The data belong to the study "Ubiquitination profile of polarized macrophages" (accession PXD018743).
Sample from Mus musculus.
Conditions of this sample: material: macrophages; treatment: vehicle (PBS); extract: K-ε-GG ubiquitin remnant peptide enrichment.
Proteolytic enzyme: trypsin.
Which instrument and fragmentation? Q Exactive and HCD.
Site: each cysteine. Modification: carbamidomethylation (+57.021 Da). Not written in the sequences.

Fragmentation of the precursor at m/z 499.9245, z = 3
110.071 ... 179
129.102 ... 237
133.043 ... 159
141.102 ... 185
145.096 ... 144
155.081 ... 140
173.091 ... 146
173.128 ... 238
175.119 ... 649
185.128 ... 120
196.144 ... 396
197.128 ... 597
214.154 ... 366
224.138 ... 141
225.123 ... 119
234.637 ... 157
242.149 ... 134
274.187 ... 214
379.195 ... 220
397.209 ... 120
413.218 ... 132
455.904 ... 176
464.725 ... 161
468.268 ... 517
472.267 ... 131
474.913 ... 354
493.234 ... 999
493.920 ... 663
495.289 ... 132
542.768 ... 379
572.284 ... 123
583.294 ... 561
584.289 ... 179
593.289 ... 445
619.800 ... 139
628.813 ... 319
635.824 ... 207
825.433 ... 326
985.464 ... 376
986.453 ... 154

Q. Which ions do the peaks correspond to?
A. y1 +R = 175.119 | y2 +V = 274.187 | y4 +GH = 468.268 | y4^2 = 234.637 | y5 +D = 583.294 | y6 +K[GG] = 825.433 | y6^2 = 413.218 | y7 +C = 985.464 | y7^2 = 493.234 | y8^2 +V = 542.768 | y9^2 +T = 593.289 | y10^2 +A = 628.813 | b2 +QL = 242.149 | y9-H2O^2 = 584.289 | y10-H2O^2 = 619.800 | b2-H2O = 224.138 | b2-NH3 = 225.123 | b4-NH3 = 397.209 | b5-H2O = 495.289 | a2 = 214.154 | p-H2O^3 = 493.920 | int(AT-CO) = 145.096 | int(AT-H2O) = 155.081 | int(AT) = 173.091 | int(LA) = 185.128 | imm(H) = 110.071 | imm(C(cam)) = 133.043

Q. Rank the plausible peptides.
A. QLATVCK[GG]DGHVR [near certain, 99%]

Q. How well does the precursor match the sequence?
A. The error is -0.1 ppm relative to the theoretical m/z of 499.9245.

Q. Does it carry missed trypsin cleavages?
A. Missed cleavages: none.